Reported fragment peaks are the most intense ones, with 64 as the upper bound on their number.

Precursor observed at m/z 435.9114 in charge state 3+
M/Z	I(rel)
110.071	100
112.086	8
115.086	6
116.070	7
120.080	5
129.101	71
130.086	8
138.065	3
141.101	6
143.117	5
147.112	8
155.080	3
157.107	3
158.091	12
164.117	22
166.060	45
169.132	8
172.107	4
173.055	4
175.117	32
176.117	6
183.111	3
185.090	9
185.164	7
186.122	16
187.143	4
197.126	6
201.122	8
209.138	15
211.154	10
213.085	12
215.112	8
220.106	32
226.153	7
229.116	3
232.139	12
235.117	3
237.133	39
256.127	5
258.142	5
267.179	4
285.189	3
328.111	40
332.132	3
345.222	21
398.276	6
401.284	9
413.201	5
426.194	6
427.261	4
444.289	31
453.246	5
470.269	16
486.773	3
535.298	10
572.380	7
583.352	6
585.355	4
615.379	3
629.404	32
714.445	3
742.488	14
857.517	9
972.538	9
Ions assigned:
175.117 → y1
232.139 → y2
345.222 → y3
444.289 → y4
572.380 → y5
629.404 → y6
742.488 → y7
857.517 → y8
972.538 → y9
486.773 → y9++
535.298 → y10++
237.133 → b2
157.107 → y1-H2O
158.091 → y1-NH3
215.112 → y2-NH3
427.261 → y4-NH3
209.138 → a2
185.090 → internal-PD-CO
186.122 → internal-GK
201.122 → internal-DL-CO
213.085 → internal-PD
229.116 → internal-DL
235.117 → internal-HP
285.189 → internal-GKV
328.111 → internal-PDD
398.276 → internal-LGKV
110.071 → imm(H)
112.086 → imm(R-NH3)
Top hit: VHPDDLGKVIGR
How sure: high
Also possible: nothing close
Modified residues: none
Calculated monoisotopic mass: 1304.7201 Da
Intensity explained: 57%
Cleavages seen: 10 of 11
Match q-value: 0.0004
Organism: Streptomyces coelicolor
Order not fixed by the main ion series: V1-H2

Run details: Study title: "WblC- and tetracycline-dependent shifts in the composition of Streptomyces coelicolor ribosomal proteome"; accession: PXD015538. Organism of origin: Streptomyces coelicolor A3(2). Experimental condition: strain: A3(2); material: 70S ribosome fraction; genotype: wblC deletion mutant; treatment: tetracycline; dose: 0.25 µg/ml; time: 2 h. Digestion was done with trypsin. Recorded with HCD fragmentation (instrument: Q Exactive).